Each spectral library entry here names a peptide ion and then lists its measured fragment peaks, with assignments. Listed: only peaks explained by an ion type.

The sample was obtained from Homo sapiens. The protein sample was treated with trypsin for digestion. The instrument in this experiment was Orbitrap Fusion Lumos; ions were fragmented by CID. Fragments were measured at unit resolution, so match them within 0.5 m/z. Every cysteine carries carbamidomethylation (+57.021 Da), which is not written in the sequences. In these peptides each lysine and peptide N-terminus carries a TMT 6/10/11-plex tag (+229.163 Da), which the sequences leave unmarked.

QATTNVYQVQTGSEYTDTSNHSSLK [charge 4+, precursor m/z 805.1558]
376.27/6 y(1)
422.77/14 b(6)^2
489.37/5 y(2)
504.34/21 b(7)^2
551.75/5 y(8)^2
568.39/17 b(8)^2
609.37/13 y(9)^2
617.87/47 b(9)^2
659.94/12 y(10)^2
662.11/9 y(16)^3
695.07/10 y(17)^3
732.49/78 b(11)^2
741.48/36 y(11)^2
745.35/17 b(5)
746.34/4 b(5) 13C
751.97/21 b(12)-H2O^2
792.06/14 y(19)^3
844.50/45 b(6)
845.52/7 b(6) 13C
849.50/28 y(13)^2
869.09/14 b(14)^2 or y(14)-H2O^2
878.02/100 y(14)^2
919.47/9 y(15)-H2O^2
928.56/64 y(15)^2
950.62/4 b(15)^2
983.49/17 y(7)-H2O or y(16)-H2O^2
992.59/55 y(16)^2
1001.20/5 b(16)^2
1007.52/14 b(7)
1033.04/13 y(17)-H2O^2
1042.13/26 y(17)^2
1106.11/14 y(18)^2
1135.57/15 b(8)
1178.72/4 y(19)-H2O^2
1187.67/6 y(19)^2
1234.64/15 b(9)
ID confidence: 99%

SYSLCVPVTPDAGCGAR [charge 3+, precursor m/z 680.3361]
402.38/6 y(8)^2
452.89/9 y(9)^2
470.46/14 b(6)^2
518.92/10 b(7)^2
551.10/100 y(11)^2
567.26/2 b(3)
568.55/13 b(8)^2
619.14/25 b(9)^2
803.36/22 y(8)
804.33/14 y(8) 13C
840.39/9 b(5)
904.41/10 y(9)
939.49/38 b(6)
1100.51/16 y(11)
ID confidence: 99%